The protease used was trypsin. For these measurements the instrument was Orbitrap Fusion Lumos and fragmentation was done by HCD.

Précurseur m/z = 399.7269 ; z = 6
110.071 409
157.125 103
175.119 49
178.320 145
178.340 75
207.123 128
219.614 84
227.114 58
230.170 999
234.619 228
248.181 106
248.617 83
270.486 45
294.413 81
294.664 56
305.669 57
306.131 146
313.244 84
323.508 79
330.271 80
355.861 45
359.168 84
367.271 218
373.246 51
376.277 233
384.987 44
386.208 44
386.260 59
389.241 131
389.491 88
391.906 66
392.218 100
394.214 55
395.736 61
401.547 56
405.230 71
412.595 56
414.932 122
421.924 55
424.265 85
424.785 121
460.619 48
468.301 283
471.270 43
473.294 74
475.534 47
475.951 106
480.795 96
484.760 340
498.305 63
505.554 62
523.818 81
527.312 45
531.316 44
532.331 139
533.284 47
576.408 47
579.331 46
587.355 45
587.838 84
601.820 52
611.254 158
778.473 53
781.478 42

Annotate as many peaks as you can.
imm H = 110.071; b2-NH3 = 227.114; cleaved tag = 230.170; b4²⁺ = 248.617; b5²⁺ = 306.131; b6³⁺ = 323.508; b7³⁺ = 355.861; b3 = 359.168; y2²⁺ = 367.271; y1 = 376.277; b8³⁺ = 401.547; y3²⁺ = 424.785; y4²⁺ = 468.301; internal DK(tmt) = 473.294; y8³⁺ = 475.951; b6²⁺ = 484.760; y5-NH3²⁺ = 523.818; y5²⁺ = 532.331; b7²⁺ = 533.284; y6-H2O²⁺ = 587.355; b8²⁺ = 601.820; b5 = 611.254

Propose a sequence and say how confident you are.
SRDHDK(tmt)PHQQSDK(tmt)K(tmt) [0.99]

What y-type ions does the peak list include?
y1, y2, y3, y4, y5 and y8.

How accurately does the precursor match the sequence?
A theoretical m/z of 399.7269 puts the error at -0.1 ppm.

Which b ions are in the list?
b3, b4, b5, b6, b7 and b8.

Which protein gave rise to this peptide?
Zinc finger CCCH domain-containing protein 4 (ZC3H4, Q9UPT8), residues 378 to 391.